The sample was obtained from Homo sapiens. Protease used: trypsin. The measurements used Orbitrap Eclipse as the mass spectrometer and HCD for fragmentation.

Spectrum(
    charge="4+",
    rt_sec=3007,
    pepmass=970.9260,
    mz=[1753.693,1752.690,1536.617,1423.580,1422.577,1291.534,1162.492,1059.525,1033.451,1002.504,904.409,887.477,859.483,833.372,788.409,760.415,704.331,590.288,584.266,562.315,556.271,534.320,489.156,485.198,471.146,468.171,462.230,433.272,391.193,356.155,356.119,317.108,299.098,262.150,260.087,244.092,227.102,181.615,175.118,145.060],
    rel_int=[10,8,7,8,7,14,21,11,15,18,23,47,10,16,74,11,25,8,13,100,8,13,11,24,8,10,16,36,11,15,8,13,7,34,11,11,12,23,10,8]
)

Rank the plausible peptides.
(tmtpro)-QEPEVN(deam)GGSGDAVPSGNEVSENMEEEAENQAESR
Estimated confidence: 0.98

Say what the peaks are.
562.315 b2, 788.409 b4, 887.477 b5, 433.272 b1, 262.150 y2, 704.331 y6, 485.198 internal PSGNE, 904.409 y8, 1162.492 y10, 1002.504 b6, 833.372 y7, 462.230 y4, 1033.451 y9, 356.155 internal PSGN, 1291.534 y11, 317.108 internal N(deam)GGS, 534.320 a2, 584.266 internal PSGNEV, 227.102 internal EP, 391.193 y3, 760.415 a4, 1059.525 b7, 260.087 internal SGD, 244.092 internal NE, 1753.693 y15 isotope, 859.483 a5, 175.118 y1, 1423.580 y12 isotope, 1752.690 y15, 590.288 y5, 145.060 internal GS, 1536.617 y13, 1422.577 y12

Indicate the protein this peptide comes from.
Nuclear autoantigenic sperm protein (NASP, P49321), residues 737 to 770.

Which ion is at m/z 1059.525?
That peak, m/z 1059.525, is b7: the first 7 residues (QEPEVNG), charge 1+.